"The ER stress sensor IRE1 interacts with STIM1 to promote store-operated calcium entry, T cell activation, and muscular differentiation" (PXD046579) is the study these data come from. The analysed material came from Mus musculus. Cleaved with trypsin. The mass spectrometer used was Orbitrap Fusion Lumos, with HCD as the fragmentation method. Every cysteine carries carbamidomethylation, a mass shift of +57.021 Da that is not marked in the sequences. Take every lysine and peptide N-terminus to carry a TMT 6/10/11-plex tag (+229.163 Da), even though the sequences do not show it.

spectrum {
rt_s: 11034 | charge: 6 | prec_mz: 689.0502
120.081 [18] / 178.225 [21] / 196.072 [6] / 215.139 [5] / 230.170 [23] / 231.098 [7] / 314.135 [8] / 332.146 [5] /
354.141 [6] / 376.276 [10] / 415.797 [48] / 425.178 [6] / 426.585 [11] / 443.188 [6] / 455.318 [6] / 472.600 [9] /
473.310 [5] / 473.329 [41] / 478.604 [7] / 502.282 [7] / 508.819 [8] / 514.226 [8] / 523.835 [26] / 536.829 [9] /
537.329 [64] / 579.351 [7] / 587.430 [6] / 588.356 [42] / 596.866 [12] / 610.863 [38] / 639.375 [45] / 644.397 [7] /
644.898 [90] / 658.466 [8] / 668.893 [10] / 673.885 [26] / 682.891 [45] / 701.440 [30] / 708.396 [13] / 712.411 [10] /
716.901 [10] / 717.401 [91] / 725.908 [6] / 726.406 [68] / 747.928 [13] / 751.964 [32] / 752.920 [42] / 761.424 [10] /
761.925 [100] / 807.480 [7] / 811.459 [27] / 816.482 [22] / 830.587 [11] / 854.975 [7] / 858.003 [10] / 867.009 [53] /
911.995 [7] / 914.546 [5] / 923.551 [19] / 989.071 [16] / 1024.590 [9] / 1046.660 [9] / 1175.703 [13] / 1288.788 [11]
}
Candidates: {"KAPGFGGFGSSAVSGGSTAAMITETIIETDKPK": "very strong, 99%"}
Modifications: only the fixed ones
Elemental formula: C172[13C]16H306N40[15N]4O56S
Monoisotopic mass: 4128.2588 Da
Precursor error: -0.3 ppm
Protein: Coatomer subunit delta (Arcn1, Q5XJY5)
Order not shown by the fragments: P3-G6, S17-A19
Fragment ions:
  120.081 Imm-F
  215.139 internal-IT
  230.170 tag ion
  231.098 internal-TE
  314.135 internal-TET-H2O
  332.146 internal-TET
  376.276 y1
  415.797 y3++
  455.318 y2-H2O
  473.310 y4++
  473.329 y2
  508.819 b6++
  523.835 y5++
  537.329 b7++
  579.351 y6-H2O++
  587.430 b1
  588.356 y6++
  610.863 b8++
  639.375 b9++
  644.898 y7++
  658.466 b2
  673.885 b10-H2O++
  682.891 b10++
  701.440 y8++
  717.401 b11-H2O++
  726.406 b11++
  751.964 y9++
  752.920 b12-H2O++
  761.925 b12++
  807.480 y10-H2O++
  811.459 b13++
  816.482 y10++
  830.587 y3
  854.975 b14++
  858.003 y11-H2O++
  867.009 y11++
  911.995 b16++
  914.546 y12-H2O++
  923.551 y12++
  989.071 y13++
  1024.590 y14++
  1046.660 y5
  1175.703 y6
  1288.788 y7